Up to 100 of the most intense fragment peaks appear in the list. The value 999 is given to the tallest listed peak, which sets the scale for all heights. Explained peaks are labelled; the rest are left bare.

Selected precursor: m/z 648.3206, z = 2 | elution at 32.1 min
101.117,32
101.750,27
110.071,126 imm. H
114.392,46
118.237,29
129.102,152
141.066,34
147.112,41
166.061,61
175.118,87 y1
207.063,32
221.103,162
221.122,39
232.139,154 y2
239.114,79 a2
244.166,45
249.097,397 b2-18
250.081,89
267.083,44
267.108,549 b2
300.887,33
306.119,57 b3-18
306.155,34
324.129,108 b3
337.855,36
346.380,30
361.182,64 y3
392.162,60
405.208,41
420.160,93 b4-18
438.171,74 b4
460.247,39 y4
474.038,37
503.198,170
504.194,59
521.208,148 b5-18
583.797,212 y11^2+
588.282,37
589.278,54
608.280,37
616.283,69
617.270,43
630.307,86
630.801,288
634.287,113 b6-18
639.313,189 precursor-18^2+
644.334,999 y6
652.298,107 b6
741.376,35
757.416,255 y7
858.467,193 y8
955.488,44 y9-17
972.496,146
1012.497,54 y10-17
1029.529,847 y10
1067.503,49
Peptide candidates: {"EHGNTLPSVEGR": "near certain"}
Modifications: none
Chemical formula: C53H86N18O20
Precursor error: +0.1 ppm
Share of listed intensity explained: 70%

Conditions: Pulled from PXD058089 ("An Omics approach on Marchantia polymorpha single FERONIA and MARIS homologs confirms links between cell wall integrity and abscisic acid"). The sample derives from Marchantia polymorpha. Recorded for this sample: run type: fraction series; material: thallus with rhizoids; pooled conditions: Tak-1, Tak-2, Mpfer-1, Mpmri-1; extract: strong cation exchange fractionation; fraction: SCX fraction 8. The peptides result from digestion with trypsin. How were the spectra acquired? On Q Exactive Plus, using HCD.